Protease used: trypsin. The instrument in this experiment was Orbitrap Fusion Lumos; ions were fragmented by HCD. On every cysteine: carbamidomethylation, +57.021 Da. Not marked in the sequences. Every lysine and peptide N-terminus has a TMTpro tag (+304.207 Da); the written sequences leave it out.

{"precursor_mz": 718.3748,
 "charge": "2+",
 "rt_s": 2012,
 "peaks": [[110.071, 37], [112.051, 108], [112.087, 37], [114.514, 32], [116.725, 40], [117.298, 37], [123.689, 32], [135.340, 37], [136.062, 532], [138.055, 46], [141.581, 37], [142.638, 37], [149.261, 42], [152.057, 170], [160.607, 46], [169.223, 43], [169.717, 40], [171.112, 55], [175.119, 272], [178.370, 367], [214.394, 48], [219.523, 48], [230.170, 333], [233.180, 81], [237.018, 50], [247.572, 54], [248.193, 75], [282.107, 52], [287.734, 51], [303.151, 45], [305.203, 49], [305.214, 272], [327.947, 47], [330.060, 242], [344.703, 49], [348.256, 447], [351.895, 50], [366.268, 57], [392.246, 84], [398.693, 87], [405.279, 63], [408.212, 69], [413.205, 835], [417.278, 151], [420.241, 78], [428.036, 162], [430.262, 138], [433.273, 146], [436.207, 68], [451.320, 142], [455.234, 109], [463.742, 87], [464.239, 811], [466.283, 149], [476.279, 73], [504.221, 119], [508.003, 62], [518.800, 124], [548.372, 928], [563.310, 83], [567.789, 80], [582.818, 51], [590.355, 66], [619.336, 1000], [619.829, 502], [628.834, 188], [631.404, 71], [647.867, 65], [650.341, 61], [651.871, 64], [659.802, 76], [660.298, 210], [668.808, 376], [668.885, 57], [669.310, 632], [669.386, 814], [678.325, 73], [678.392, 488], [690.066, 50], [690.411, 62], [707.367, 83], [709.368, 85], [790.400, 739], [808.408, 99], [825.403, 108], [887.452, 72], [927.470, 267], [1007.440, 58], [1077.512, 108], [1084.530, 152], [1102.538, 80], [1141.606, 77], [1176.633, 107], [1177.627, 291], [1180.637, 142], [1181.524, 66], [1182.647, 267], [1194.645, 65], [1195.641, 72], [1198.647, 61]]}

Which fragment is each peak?
451.320: y1 +K; 548.372: y2 +P; 476.279: b2 +GN; 563.310: b3 +S; 650.341: b4 +S; 707.367: b5 +G; 631.404: y3-H3PO4; 790.400: b6-H3PO4; 887.452: b7-H3PO4; 669.386: prec-H3PO4(2+); 709.368: prec-H2O(2+); 305.214: tag ion

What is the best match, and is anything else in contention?
GNSSGT(ph)PK
Conf.: 99%